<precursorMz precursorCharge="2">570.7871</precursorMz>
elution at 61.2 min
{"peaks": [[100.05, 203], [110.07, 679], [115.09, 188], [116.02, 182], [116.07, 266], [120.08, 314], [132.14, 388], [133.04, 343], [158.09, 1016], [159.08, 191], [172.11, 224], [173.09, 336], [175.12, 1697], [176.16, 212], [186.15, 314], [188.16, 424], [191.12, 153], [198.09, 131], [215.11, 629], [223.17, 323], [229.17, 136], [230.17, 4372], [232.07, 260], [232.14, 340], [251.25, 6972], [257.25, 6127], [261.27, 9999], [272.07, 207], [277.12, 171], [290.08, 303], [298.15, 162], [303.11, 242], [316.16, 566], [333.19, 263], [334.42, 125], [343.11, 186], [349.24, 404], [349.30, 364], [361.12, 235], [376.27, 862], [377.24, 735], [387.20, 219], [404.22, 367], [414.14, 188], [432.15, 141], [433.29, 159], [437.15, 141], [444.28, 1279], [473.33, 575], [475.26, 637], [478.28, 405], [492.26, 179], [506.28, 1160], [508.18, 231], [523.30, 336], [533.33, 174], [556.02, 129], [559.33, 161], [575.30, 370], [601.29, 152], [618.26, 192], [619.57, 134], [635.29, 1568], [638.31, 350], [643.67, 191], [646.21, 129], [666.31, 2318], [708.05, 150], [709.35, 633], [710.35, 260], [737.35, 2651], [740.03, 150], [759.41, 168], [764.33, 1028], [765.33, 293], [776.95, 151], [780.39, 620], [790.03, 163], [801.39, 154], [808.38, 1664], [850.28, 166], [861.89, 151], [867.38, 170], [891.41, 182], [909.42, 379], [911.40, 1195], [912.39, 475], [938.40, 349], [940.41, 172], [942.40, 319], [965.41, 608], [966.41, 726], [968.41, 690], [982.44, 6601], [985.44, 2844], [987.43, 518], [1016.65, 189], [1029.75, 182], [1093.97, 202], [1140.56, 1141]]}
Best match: [TMT6plex]-FEC[Carbamidomethyl]AATGR
Estimated confidence: 99%
Also possible: n/a
Mods: a TMT 6/10/11-plex tag on the N-terminus and carbamidomethylation on C3 | Elemental formula: C45[13C]4H78N13[15N]O15S | Mass error: +0.0 ppm | Intensity explained: 34% | Bonds covered: 7 of 7 | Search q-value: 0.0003 | Protein: Ig-like domain-containing protein (MGAL_10B037132, A0A8B6DZ33) | Position in protein: 258-265 | Protein's organism: Mytilus galloprovincialis | Order taken from the database: none
Assignments: {"immonium F": 120.08, "immonium C(cam)": 133.04, "y1-NH3": 158.09, "y1": 175.12, "y2-NH3": 215.11, "intact tag": 230.17, "y2": 232.14, "C[Carbamidomethyl]AA internal": 303.11, "y3-NH3": 316.16, "y3": 333.19, "EC[Carbamidomethyl]A-H2O internal": 343.11, "a1": 349.24, "EC[Carbamidomethyl]A internal": 361.12, "b1": 377.24, "y4-NH3": 387.20, "y4": 404.22, "EC[Carbamidomethyl]AA internal": 432.15, "y5": 475.26, "a2": 478.28, "b2": 506.28, "y6-NH3": 618.26, "y6": 635.29, "a3": 638.31, "b3": 666.31, "a4": 709.35, "b4": 737.35, "y7": 764.33, "a5": 780.39, "b5": 808.38, "p": 1140.56}

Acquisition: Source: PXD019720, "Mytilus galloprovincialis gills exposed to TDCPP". The sample comes from Mytilus galloprovincialis. Recorded for this sample: run type: fraction series; material: gills; mixed conditions: control, solvent control (acetone) and TDCPP 10 µg/L at 7 and 28 days; extract: high pH reversed-phase peptide fraction; fraction: fraction 4. The enzyme used for digestion was trypsin. Instrument | LTQ Orbitrap Elite.